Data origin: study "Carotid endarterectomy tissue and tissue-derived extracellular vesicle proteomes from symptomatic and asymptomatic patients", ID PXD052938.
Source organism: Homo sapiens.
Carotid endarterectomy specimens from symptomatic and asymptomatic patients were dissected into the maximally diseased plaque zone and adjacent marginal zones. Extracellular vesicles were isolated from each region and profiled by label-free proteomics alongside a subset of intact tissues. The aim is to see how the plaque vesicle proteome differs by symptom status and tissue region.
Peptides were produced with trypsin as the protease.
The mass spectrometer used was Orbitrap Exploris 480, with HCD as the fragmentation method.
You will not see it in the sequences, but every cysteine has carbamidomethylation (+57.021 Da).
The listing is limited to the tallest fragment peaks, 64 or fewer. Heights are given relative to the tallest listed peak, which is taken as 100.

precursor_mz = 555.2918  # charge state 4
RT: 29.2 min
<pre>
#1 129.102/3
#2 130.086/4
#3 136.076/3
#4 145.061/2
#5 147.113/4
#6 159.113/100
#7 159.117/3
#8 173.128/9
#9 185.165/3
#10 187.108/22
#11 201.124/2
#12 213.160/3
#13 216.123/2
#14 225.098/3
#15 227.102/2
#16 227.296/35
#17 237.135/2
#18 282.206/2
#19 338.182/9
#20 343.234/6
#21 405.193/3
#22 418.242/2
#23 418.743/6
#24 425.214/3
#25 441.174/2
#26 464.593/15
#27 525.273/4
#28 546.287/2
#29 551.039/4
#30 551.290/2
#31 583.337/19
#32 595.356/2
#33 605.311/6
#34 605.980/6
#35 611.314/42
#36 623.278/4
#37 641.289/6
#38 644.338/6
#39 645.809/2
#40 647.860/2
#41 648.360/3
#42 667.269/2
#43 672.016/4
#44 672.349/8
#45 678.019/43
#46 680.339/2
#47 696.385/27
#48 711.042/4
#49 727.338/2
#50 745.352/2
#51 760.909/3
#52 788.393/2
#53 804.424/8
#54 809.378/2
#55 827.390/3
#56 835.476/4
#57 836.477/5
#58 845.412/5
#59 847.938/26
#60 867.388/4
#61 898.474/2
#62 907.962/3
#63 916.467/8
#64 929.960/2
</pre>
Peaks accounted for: 147.11 [y1+ +K], 343.23 [y3+ +PV], 583.34 [y10++], 647.86 [y11++ +E], 696.39 [y12++ +P], 464.59 [y12+++], 760.91 [y13++ +E], 804.42 [y14++ +S], 847.94 [y15++ +S], 916.47 [y16++ +H], 644.34 [y17+++ +V], 678.02 [y18+++ +T], 711.04 [y19+++ +V], 187.11 [b2+ +SV], 611.31 [b6+], 827.39 [b8+ +SE], 129.10 [y1-H2O+], 130.09 [y1-NH3+], 907.96 [y16-NH3++], 680.34 [b7-H2O+], 809.38 [b8-H2O+], 405.19 [b8-H2O++], 159.11 [a2+], 551.04 [prec-NH3++++], 173.13 [internal-VT-CO], 201.12 [internal-VT], 225.10 [internal-HS], 227.10 [internal-EP], 237.14 [internal-VH], 338.18 [internal-TVH], 425.21 [internal-TVHS], 441.17 [internal-HSSE], 595.36 [internal-PEVRI], 551.29 [prec-NH3++++ isotope], 648.36 [y11++ isotope]
Interpretation: SVTVHSSEPEVRIPENNPVK (confidence 99%)
Elemental formula: C95H156N28O33
Mass error: -0.4 ppm
Explained intensity: 75%
Bonds covered: 12 of 19
Order not fixed by the main ion series: V11-N17, P18-V19